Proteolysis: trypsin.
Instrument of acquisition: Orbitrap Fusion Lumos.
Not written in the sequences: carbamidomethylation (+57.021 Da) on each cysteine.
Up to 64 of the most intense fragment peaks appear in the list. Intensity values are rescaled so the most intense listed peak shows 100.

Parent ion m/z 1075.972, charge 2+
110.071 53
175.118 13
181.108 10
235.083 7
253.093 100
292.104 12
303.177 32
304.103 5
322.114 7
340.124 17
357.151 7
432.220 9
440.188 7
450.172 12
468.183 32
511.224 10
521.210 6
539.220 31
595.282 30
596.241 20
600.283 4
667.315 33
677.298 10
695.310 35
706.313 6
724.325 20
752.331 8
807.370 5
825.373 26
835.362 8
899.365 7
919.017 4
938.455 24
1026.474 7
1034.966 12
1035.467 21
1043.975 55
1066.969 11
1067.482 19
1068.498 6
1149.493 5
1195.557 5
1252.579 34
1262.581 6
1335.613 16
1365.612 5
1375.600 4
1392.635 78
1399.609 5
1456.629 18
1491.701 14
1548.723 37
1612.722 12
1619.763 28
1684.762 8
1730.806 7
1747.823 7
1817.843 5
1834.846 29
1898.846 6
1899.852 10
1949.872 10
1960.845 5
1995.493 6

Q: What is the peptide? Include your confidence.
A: HDSQAGVGM(ox)GQELTEYEQR
Confidence: very strong
Not ruled out: n/a

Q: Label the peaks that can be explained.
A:
| m/z | ion |
|---|---|
| 110.071 | immonium H |
| 175.118 | y1 |
| 235.083 | b2-H2O |
| 253.093 | b2 |
| 303.177 | y2 |
| 322.114 | b3-H2O |
| 340.124 | b3 |
| 432.220 | y3 |
| 440.188 | a4 |
| 450.172 | b4-H2O |
| 468.183 | b4 |
| 511.224 | a5 |
| 521.210 | b5-H2O |
| 539.220 | b5 |
| 595.282 | y4 |
| 596.241 | b6 |
| 667.315 | a7 |
| 677.298 | b7-H2O |
| 695.310 | b7 |
| 706.313 | y5-H2O |
| 724.325 | y5 |
| 752.331 | b8 |
| 825.373 | y6 |
| 835.362 | b9-CH4SO |
| 899.365 | b9 |
| 938.455 | y7 |
| 1043.975 | prec-CH4SO²⁺ |
| 1066.969 | prec-H2O²⁺ |
| 1149.493 | b12-CH4SO |
| 1195.557 | y9 |
| 1252.579 | y10 |
| 1262.581 | b13-CH4SO |
| 1335.613 | y11-CH4SO |
| 1392.635 | y12-CH4SO |
| 1399.609 | y11 |
| 1456.629 | y12 |
| 1491.701 | y13-CH4SO |
| 1548.723 | y14-CH4SO |
| 1612.722 | y14 |
| 1619.763 | y15-CH4SO |
| 1747.823 | y16-CH4SO |
| 1834.846 | y17-CH4SO |
| 1898.846 | y17 |
| 1899.852 | y17+i |
| 1949.872 | y18-CH4SO |

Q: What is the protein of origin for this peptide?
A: YfhO family protein (CTM58_01005, A0A2M8TS86), residues 38 to 56; number of other genes with the same peptide: 13.

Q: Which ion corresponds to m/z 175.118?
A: The ion y1 accounts for m/z 175.118: the last residue (R), charge 1+.